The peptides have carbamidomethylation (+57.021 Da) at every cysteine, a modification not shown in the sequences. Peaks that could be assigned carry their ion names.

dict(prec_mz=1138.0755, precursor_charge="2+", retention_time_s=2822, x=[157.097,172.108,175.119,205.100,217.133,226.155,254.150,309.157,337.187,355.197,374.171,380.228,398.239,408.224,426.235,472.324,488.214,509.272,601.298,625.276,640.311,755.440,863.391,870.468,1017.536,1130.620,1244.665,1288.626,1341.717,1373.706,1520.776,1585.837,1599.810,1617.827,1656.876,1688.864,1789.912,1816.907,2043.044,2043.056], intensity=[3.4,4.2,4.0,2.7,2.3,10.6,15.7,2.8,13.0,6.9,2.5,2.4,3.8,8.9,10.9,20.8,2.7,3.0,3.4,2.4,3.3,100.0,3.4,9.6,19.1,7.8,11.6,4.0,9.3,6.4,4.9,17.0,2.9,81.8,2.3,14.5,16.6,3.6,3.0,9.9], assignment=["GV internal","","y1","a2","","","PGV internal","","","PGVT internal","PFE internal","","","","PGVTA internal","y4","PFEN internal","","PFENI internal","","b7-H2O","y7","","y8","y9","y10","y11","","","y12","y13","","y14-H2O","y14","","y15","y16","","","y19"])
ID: TMPGVTAPFENIFDPADLLAR
Probability: 99%
Also possible: n/a
Modifications: none
Molecular formula: C103H159N25O31S
Matched intensity: 79%
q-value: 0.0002
Source protein: Chlorophyll a-b binding protein, chloroplastic (LOC112292747, A9SNV6)
Order not fixed by the main ion series: T1-M2, P3-V5, P15-D17, L18-A20

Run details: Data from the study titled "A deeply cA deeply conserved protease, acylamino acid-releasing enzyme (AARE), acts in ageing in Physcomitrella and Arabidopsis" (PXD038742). Protonema extracts; anti-GFP (GFP-Trap) immunoprecipitation of Citrine-tagged AARE; SDS-PAGE band excision or on-bead trypsin digestion, C18 StageTips; nanoLC-MS/MS on Orbitrap Q Exactive Plus; Mascot and MaxQuant label-free quantification. Experimental condition: organism: Physcomitrella patens. Cleavage enzyme: trypsin.